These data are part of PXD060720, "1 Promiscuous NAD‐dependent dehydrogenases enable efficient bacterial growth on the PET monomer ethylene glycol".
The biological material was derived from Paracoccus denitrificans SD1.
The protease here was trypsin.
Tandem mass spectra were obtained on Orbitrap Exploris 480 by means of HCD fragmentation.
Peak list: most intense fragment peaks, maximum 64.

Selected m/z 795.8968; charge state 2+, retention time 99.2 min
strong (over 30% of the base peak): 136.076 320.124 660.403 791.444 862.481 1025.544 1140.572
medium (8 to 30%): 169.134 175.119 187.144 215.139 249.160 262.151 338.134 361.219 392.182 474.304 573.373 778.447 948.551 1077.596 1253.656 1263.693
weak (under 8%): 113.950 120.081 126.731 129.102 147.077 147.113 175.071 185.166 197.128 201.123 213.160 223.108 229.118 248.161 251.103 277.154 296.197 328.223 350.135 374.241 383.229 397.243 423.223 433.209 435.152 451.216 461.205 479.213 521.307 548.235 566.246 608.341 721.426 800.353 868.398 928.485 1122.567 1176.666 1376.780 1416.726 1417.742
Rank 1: SSYLDYAMSVIVSR
Probability: 0.99
Alternative assignments: none close
Monoisotopic mass: 1589.7759 Da
Error: +1.9 ppm
Protein's organism: Paracoccus denitrificans
Precursor neutral mass: 1589.779 Da
Order not shown by the fragments: none
Fragment ions: 136.076 [imm. Y], 1140.572 [y10], 862.481 [y8], 320.124 [b3-H2O], 1025.544 [y9], 791.444 [y7], 660.403 [y6], 338.134 [b3], 1253.656 [y11], 392.182 [int(YLD)], 474.304 [y4], 361.219 [y3], 262.151 [y2], 249.160 [int(YL-CO)], 573.373 [y5], 175.119 [y1], 277.154 [int(YL)], 566.246 [b5], 251.103 [int(SY)], 548.235 [b5-H2O], 451.216 [b4], 201.123 [int(LD-CO)], 175.071 [b2], 423.223 [a4], 147.077 [a2], 800.353 [b7], 223.108 [int(SY-CO)], 185.166 [int(VI-CO)], 213.160 [int(VI)], 1416.726 [y12], 350.135 [int(DYA)], 229.118 [int(LD)], 1122.567 [y10-H2O], 479.213 [int(SYLD)], 433.209 [b4-H2O]